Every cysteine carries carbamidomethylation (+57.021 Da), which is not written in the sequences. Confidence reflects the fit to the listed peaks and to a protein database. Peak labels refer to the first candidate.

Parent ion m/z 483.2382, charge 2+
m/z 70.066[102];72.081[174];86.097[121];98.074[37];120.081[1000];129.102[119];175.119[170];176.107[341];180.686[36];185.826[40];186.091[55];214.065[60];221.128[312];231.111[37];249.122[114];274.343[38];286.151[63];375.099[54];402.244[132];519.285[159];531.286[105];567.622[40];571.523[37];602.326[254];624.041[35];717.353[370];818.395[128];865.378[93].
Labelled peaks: 72.081 -> immonium V, 120.081 -> immonium F, 175.119 -> y1, 221.128 -> a2, 231.111 -> b2-18, 249.122 -> b2, 286.151 -> y2-17, 402.244 -> y3, 531.286 -> y4, 602.326 -> y5, 717.353 -> y6, 818.395 -> y7
Top candidate: FTDAEVQR
Certainty: 99%
PTMs: none
Calculated mass: 964.4614 Da
Matched intensity: 68%
Bonds covered: 6 of 7
From protein: Iron-sulfur cluster biogenesis chaperone, mitochondrial (ASPBRDRAFT_43214, A0A1L9UJH7)
Residues: 119-126
Neutral mass: 964.462 Da

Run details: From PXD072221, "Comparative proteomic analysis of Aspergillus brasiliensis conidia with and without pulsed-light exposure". Sampled organism(s): Aspergillus brasiliensis CBS 101740. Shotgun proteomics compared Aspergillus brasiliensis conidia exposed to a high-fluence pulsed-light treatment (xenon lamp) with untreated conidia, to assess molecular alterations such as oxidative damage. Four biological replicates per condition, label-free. Sample details: strain: CBS 101740; material: conidia; treatment: pulsed light; dose: 1.24 J/cm2. The digesting enzyme was trypsin. The experiment used Q Exactive HF as its mass spectrometer.